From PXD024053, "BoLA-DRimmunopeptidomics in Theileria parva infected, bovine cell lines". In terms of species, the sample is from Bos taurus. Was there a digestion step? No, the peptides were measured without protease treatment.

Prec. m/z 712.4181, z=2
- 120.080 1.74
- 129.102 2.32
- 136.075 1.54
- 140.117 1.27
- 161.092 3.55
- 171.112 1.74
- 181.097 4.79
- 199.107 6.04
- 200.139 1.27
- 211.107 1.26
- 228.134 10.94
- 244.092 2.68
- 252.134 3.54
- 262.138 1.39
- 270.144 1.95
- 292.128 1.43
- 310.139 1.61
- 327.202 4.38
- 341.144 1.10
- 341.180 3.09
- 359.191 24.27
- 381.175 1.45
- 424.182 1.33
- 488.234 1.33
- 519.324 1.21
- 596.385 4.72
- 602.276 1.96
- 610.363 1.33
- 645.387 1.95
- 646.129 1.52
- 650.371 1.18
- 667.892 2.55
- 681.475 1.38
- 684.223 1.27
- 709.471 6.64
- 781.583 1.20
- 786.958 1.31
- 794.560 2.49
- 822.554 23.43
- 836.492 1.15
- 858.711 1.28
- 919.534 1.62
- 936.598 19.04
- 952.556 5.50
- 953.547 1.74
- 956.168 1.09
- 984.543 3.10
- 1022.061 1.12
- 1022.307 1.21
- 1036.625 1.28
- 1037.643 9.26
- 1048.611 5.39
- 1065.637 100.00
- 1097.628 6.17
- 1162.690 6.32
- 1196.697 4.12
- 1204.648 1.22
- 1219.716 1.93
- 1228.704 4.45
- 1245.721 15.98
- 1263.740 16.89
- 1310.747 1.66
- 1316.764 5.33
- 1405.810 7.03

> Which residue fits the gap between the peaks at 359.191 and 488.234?
Gap 129.043: glutamate (E), residue mass 129.043.

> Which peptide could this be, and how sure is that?
LNVLRIINEPTAA
Match probability: 0.99

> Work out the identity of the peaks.
161.092 -> y2, 171.112 -> int. PT-CO, 181.097 -> int. PT-H2O, 199.107 -> int. PT, 200.139 -> a2, 211.107 -> b2-NH3, 228.134 -> b2, 244.092 -> int. NE, 252.134 -> int. PTA-H2O, 262.138 -> y3, 270.144 -> int. PTA, 327.202 -> b3, 341.144 -> int. NEP, 341.180 -> y4-H2O, 359.191 -> y4, 488.234 -> y5, 596.385 -> b5, 602.276 -> y6, 667.892 -> b12^2, 681.475 -> a6, 709.471 -> b6, 794.560 -> a7, 822.554 -> b7, 936.598 -> b8, 984.543 -> y9, 1037.643 -> a9, 1048.611 -> b9-NH3, 1065.637 -> b9, 1097.628 -> y10, 1162.690 -> b10, 1196.697 -> y11, 1245.721 -> b11-H2O, 1263.740 -> b11, 1310.747 -> y12, 1316.764 -> b12-H2O